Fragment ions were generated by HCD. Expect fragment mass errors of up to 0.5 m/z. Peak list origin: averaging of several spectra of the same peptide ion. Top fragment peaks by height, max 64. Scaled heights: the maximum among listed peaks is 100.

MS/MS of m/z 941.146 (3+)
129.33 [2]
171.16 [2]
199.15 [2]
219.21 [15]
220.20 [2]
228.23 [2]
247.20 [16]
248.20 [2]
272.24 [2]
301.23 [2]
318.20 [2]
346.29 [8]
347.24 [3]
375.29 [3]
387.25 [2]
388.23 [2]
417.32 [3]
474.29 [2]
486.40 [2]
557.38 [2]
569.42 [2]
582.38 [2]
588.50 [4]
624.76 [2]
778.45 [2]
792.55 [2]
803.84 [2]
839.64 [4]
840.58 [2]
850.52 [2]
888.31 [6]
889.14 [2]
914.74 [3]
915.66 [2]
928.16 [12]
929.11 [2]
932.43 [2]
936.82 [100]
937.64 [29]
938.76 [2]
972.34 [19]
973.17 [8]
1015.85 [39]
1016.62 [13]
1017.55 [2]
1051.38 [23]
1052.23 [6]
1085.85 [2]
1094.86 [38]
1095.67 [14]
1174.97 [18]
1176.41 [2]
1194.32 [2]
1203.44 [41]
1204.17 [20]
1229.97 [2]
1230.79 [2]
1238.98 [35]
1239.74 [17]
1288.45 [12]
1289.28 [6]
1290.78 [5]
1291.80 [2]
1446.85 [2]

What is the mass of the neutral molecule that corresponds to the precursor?
The expression (m/z − 1.00728) × 3 evaluates to 2820.416 Da.

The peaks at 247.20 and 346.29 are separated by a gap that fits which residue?
Gap: 99.09 | Match: valine (V) | Residue mass: 99.07

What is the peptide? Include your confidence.
FVVAGC[+57.0215]SASAPPAC[+57.0215]RPVPASPAGAGLTPR - 0.99

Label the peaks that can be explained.
272.24 = y2 | 486.40 = y4 | 1290.78 = y14 | 1446.85 = y15 | 888.31 = y18²⁺ | 936.82 = y19²⁺ | 624.76 = y19³⁺ | 972.34 = y20²⁺ | 1015.85 = y21²⁺ | 1051.38 = y22²⁺ | 1094.86 = y23²⁺ | 1174.97 = y24²⁺ | 1203.44 = y25²⁺ | 1238.98 = y26²⁺ | 1288.45 = y27²⁺ | 247.20 = b2 | 346.29 = b3 | 417.32 = b4 | 474.29 = b5 | 1194.32 = y25-H2O²⁺ | 219.21 = a2 | 1291.80 = y14 iso1

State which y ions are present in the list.
y2, y4, y14, y15, y18, y19, y20, y21, y22, y23, y24, y25, y26 and y27.

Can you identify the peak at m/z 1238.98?
What appears at m/z 1238.98 is y26²⁺, namely the last 26 residues (AGCSASAPPACRPVPASPAGAGLTPR), charge 2+.